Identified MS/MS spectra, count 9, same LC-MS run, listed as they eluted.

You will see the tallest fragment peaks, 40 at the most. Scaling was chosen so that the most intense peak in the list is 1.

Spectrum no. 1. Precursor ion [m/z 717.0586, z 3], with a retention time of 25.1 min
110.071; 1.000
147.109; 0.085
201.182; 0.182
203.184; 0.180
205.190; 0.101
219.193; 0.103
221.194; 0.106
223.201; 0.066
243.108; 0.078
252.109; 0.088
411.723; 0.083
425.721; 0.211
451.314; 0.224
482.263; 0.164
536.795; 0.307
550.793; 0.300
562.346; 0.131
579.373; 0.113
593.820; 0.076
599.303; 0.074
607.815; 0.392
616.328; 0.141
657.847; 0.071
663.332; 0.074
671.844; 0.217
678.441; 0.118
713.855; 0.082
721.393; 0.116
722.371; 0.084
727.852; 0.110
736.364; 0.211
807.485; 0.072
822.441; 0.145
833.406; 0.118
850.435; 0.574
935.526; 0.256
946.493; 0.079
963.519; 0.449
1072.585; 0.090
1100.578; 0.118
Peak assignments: 451.314 [y1+ +K(+304.21)]; 579.373 [y2+ +Q]; 678.441 [y3+ +V]; 807.485 [y4+ +E]; 593.820 [y7++ +HNQ]; 721.393 [b3+ +(+304.21)-RME]; 850.435 [b4+ +E]; 425.721 [b4++]; 963.519 [b5+ +L]; 482.263 [b5++]; 1100.578 [b6+ +H]; 550.793 [b6++]; 607.815 [b7++ +N]; 671.844 [b8++ +Q]; 736.364 [b9++ +E]; 562.346 [y2-NH3+]; 833.406 [b4-NH3+]; 946.493 [b5-NH3+]; 599.303 [b7-NH3++]; 663.332 [b8-NH3++]; 727.852 [b9-NH3++]; 822.441 [a4+]; 935.526 [a5+]; 1072.585 [a6+]; 243.108 [internal-NQ]; 252.109 [internal-HN]; 110.071 [imm H]
Candidates:
- (+304.21)-RMEELHNQEVQK(+304.21), probability 99%
Backbone bonds with an ion: 9 of 11
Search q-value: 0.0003
Taxon: Capra hircus
Order taken from the database: R1-E3

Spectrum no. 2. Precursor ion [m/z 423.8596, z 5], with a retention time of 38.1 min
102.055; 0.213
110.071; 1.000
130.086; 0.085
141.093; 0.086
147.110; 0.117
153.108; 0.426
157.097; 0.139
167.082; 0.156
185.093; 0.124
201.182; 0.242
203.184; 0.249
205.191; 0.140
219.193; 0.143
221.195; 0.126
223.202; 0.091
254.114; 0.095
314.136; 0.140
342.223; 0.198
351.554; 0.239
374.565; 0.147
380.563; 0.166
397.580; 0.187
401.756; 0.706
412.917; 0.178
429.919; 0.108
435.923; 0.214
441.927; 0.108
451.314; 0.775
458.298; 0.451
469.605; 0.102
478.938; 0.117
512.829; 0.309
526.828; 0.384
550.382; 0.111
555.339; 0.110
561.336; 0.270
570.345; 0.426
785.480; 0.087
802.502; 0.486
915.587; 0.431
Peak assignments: 451.314 [y1+ +K(+304.21)]; 550.382 [y2+ +V]; 802.502 [b4+]; 401.756 [b4++]; 915.587 [b5+ +L]; 458.298 [b5++]; 526.828 [b6++ +H]; 351.554 [b6+++]; 570.345 [b7++ +S]; 380.563 [b7+++]; 412.917 [b8+++ +P]; 441.927 [b9+++ +S]; 785.480 [b4-NH3+]; 561.336 [b7-H2O++]; 157.097 [internal-SP-CO]; 167.082 [internal-SP-H2O]; 185.093 [internal-SP]; 314.136 [internal-PSE]; 102.055 [imm E]; 110.071 [imm H]
Candidates:
- (+304.21)-RLIDLHSPSEIVK(+304.21), probability 99%
Backbone bonds with an ion: 8 of 12
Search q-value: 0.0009
Order taken from the database: R1-D4, E10-I11

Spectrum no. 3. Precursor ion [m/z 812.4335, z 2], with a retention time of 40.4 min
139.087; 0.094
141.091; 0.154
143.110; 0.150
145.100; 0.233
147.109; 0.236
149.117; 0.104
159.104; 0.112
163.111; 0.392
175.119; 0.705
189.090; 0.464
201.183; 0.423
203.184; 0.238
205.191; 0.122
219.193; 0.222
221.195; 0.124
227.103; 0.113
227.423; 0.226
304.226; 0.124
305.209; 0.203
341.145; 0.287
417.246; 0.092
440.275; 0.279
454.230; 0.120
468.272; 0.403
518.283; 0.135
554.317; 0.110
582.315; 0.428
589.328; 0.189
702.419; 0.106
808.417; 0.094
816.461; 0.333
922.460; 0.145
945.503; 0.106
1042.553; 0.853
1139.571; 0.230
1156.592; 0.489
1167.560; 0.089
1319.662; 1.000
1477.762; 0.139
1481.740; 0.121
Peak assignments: 175.119 [y1+ +R]; 417.246 [y3+ +LE]; 518.283 [y4+ +T]; 589.328 [y5+ +A]; 702.419 [y6+ +L]; 816.461 [y7+ +N]; 945.503 [y8+ +E]; 1042.553 [y9+ +P]; 1156.592 [y10+ +N]; 468.272 [b1+ +(+304.21)-Y]; 582.315 [b2+ +N]; 808.417 [b4+ +PE]; 922.460 [b5+ +N]; 1139.571 [y10-NH3+]; 440.275 [a1+]; 554.317 [a2+]; 227.103 [internal-PE]; 341.145 [internal-NPE]; 454.230 [internal-PENL]
Candidates:
- (+304.21)-YNPENLATLER, probability 99%
Backbone bonds with an ion: 9 of 10
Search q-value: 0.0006
Taxon: Capra hircus
Order taken from the database: L9-E10

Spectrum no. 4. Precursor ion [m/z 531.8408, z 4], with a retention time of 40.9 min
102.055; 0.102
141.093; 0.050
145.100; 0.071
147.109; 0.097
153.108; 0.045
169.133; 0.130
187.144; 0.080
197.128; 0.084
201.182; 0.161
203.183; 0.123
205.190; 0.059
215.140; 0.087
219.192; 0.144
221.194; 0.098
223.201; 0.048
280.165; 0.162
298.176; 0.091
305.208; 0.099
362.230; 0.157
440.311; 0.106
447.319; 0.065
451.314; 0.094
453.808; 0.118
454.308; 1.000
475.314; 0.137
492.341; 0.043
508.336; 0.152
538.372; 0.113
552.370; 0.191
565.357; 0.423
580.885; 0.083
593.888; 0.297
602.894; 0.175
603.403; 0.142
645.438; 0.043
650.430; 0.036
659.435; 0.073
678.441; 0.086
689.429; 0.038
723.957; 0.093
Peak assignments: 451.314 [y1+ +K(+304.21)]; 508.336 [y2+ +G]; 565.357 [y3+ +G]; 678.441 [y4+ +L]; 362.230 [b1+ +(+304.21)-G]; 475.314 [b2+ +I]; 454.308 [b3++ +K(+304.21)]; 552.370 [b5++ +PV]; 602.894 [b6++ +T]; 659.435 [b7++ +L]; 723.957 [b8++ +E]; 593.888 [b6-H2O++]; 650.430 [b7-H2O++]; 447.319 [a2+]; 169.133 [internal-PV-CO]; 187.144 [internal-TL-CO]; 197.128 [internal-PV]; 215.140 [internal-TL]; 280.165 [internal-PVT-H2O]; 298.176 [internal-PVT]; 102.055 [imm E]; 305.208 [cleaved tag]
Candidates:
- (+304.21)-GIK(+304.21)PVTLELGGK(+304.21), probability 99%
Backbone bonds with an ion: 10 of 11
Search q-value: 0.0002
Taxon: Capra hircus
Order taken from the database: P4-V5

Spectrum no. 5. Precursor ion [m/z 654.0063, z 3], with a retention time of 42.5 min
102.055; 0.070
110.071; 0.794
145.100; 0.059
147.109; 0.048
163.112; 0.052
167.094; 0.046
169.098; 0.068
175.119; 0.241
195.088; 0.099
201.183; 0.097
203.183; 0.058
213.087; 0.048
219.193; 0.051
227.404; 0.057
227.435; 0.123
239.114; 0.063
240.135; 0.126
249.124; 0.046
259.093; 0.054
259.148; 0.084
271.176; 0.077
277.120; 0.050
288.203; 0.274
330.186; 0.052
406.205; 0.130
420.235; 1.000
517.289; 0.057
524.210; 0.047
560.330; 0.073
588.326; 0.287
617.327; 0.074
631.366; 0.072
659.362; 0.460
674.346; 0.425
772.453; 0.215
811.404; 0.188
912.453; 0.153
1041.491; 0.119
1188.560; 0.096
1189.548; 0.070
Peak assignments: 175.119 [y1+ +R]; 288.203 [y2+ +I]; 617.327 [y5+ +AEE]; 674.346 [y6+ +G]; 811.404 [y7+ +H]; 406.205 [y7++]; 912.453 [y8+ +T]; 1041.491 [y9+ +E]; 1188.560 [y10+ +F]; 420.235 [b1+ +(+304.21)-D]; 517.289 [b2+ +P]; 588.326 [b3+ +A]; 659.362 [b4+ +A]; 772.453 [b5+ +L]; 271.176 [y2-NH3+]; 560.330 [a3+]; 631.366 [a4+]; 167.094 [internal-HG-CO]; 169.098 [internal-PA]; 195.088 [internal-HG]; 239.114 [internal-TH]; 240.135 [internal-PAA]; 249.124 [internal-FE-CO]; 259.093 [internal-EE]; 277.120 [internal-FE]; 102.055 [imm E]; 110.071 [imm H]
Candidates:
- (+304.21)-DPAALFETHGAEEIR, probability 99%
Backbone bonds with an ion: 12 of 14
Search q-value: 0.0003
Taxon: Capra hircus
Order taken from the database: A11-E13

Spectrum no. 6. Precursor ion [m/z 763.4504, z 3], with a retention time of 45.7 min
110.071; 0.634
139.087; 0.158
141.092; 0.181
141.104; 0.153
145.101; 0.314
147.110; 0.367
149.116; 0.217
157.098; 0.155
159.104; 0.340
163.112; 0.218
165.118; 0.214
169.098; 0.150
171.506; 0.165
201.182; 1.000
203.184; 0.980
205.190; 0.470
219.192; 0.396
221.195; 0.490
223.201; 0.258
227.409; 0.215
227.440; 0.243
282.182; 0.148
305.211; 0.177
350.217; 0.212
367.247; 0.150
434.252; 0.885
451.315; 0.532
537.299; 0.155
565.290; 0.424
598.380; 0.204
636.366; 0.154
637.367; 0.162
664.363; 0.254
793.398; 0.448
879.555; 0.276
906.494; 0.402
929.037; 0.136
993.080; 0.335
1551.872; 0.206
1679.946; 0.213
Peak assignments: 451.315 [y1+ +K(+304.21)]; 598.380 [y2+ +F]; 879.555 [y5+ +PAL]; 434.252 [b1+ +(+304.21)-E]; 565.290 [b2+ +M]; 664.363 [b3+ +V]; 793.398 [b4+ +E]; 906.494 [b5+ +L]; 537.299 [a2+]; 636.366 [a3+]; 110.071 [imm H]; 305.211 [cleaved tag]
Candidates:
- (+304.21)-EMVELPLRHPALFK(+304.21), probability 99%
Backbone bonds with an ion: 8 of 13
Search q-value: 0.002
Order taken from the database: P6-H9, P10-L12

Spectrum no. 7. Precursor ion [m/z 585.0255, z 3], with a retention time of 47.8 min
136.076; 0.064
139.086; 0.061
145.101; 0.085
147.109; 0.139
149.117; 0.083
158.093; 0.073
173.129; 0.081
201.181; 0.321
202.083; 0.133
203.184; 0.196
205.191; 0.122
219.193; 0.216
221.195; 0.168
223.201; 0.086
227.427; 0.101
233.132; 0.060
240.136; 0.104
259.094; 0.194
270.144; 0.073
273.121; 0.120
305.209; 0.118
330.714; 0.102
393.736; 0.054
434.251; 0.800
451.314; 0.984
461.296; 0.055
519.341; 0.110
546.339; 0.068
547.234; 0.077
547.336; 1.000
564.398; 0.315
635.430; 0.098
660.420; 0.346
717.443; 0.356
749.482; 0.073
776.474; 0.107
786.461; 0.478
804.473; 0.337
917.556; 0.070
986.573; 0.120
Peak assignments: 451.314 [y1+ +K(+304.21)]; 564.398 [y2+ +I]; 635.430 [y3+ +A]; 749.482 [y4+ +N]; 434.251 [b1+ +(+304.21)-E]; 547.336 [b2+ +I]; 660.420 [b3+ +I]; 717.443 [b4+ +G]; 804.473 [b5+ +S]; 917.556 [b6+ +L]; 786.461 [b5-H2O+]; 986.573 [b7-H2O+]; 519.341 [a2+]; 776.474 [a5+]; 202.083 [internal-SN]; 305.209 [cleaved tag]
Candidates:
- (+304.21)-EIIGSLSNAIK(+304.21), probability 99%
Backbone bonds with an ion: 10 of 10
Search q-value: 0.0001
Taxon: Capra hircus
Order taken from the database: none

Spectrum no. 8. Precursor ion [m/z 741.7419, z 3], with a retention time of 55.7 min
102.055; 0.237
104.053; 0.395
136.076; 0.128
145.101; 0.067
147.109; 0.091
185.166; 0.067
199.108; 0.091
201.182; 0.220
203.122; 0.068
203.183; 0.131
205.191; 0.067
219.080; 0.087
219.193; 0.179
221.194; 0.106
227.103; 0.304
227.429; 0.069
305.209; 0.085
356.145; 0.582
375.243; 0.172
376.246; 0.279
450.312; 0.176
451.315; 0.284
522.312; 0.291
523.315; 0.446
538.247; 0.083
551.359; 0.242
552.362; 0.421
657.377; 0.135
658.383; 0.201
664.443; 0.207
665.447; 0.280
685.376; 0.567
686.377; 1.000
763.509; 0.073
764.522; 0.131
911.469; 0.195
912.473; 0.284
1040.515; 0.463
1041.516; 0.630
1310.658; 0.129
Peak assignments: 451.315 [y1+ +K(+304.21)]; 552.362 [y2+ +T]; 665.447 [y3+ +L]; 764.522 [y4+ +V]; 376.246 [b1+ +(+304.21)-A]; 523.315 [b2+ +F]; 686.377 [b3+ +Y]; 912.473 [b5+ +PE]; 1041.516 [b6+ +E]; 1310.658 [b9-H2O+]; 658.383 [a3+]; 199.108 [internal-PE-CO]; 219.080 [internal-SM]; 227.103 [internal-PE]; 356.145 [internal-PEE]; 102.055 [imm E]; 104.053 [imm M]; 136.076 [imm Y]; 305.209 [cleaved tag]
Candidates:
- (+304.21)-AFYPEEISSMVLTK(+304.21), probability 99%
Backbone bonds with an ion: 9 of 13
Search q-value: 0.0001
Order taken from the database: P4-E5, I7-M10

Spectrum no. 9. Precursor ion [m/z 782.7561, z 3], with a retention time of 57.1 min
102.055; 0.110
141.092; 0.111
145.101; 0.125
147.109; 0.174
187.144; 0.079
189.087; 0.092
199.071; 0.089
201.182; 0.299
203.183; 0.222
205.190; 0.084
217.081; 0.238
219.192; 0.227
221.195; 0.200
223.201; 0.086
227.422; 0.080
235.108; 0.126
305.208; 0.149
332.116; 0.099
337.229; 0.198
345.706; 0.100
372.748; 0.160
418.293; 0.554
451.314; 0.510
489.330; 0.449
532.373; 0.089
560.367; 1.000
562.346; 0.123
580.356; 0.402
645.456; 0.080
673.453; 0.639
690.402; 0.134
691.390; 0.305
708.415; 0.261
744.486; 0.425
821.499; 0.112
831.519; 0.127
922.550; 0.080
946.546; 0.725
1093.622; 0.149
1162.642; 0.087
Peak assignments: 451.314 [y1+ +K(+304.21)]; 580.356 [y2+ +E]; 708.415 [y3+ +Q]; 821.499 [y4+ +L]; 922.550 [y5+ +T]; 418.293 [b1+ +(+304.21)-L]; 489.330 [b2+ +A]; 560.367 [b3+ +A]; 673.453 [b4+ +L]; 744.486 [b5+ +A]; 831.519 [b6+ +S]; 946.546 [b7+ +D]; 1093.622 [b8+ +F]; 562.346 [y2-H2O+]; 690.402 [y3-H2O+]; 691.390 [y3-NH3+]; 345.706 [y3-H2O++]; 1162.642 [b9-H2O+]; 532.373 [a3+]; 645.456 [a4+]; 189.087 [internal-SE-CO]; 199.071 [internal-SE-H2O]; 217.081 [internal-SE]; 235.108 [internal-FS]; 102.055 [imm E]; 305.208 [cleaved tag]
Candidates:
- (+304.21)-LAALASDFSEDTLQEK(+304.21), probability 99%
Backbone bonds with an ion: 13 of 15
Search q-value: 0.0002
Order taken from the database: S9-D11

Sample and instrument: Derived from Capra hircus. Experimental condition: strain: Anhui white goat; material: ovary; itraq mix: prepubertal and pubertal ovaries. Protein digestion was performed with trypsin. Instrument of acquisition: Q Exactive HF.